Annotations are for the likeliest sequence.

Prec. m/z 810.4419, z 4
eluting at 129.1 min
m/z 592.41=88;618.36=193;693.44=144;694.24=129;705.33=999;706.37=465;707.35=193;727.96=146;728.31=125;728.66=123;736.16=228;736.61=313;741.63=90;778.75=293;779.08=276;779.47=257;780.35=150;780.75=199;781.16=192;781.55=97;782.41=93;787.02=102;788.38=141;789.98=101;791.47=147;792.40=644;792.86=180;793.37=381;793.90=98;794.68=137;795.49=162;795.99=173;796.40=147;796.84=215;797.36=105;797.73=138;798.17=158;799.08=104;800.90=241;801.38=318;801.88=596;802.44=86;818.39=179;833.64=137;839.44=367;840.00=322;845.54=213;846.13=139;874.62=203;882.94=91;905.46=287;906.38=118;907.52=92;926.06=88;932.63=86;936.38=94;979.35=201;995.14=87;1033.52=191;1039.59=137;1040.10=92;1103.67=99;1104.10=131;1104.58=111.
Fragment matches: 618.36 [y5] | 705.33 [y6 +S] | 818.39 [y7 +I] | 905.46 [y8 +S] | 1033.52 [y9 +Q] | 926.06 [b11^2+] | 1039.59 [b13^2+ +NL] | 1103.67 [b14^2+ +Q] | 706.37 [y6 M+1] | 906.38 [y8 M+1]
Peptide matches:
* SEIDNVK(+304.21)K(+304.21)QISNLQQSISDAEQR: 99%
PTMs: an iTRAQ 8-plex tag on K7 and an iTRAQ 8-plex tag on K8
Chemical formula: C122[13C]14H232N40[15N]2O48
Matched intensity: 22%
Bond coverage: 7 of 22
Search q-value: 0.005
Residues the ladder does not order: S1-S11, N12-L13, D19-R23

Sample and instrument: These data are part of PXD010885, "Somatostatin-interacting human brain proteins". Sample source (organism): Homo sapiens. The sample: material: brain frontal lobe extract; clinical group: non-dementia postmortem; extract: streptavidin affinity capture eluate with biotinylated somatostatin peptide baits; mixed baits: SST28, SST14, SST14Δ7–10 control. The proteins underwent trypsin digestion. Mass spectrometer: Orbitrap Fusion ETD. Fragmentation method: CID. MS2 resolution: low (0.5 m/z tolerance).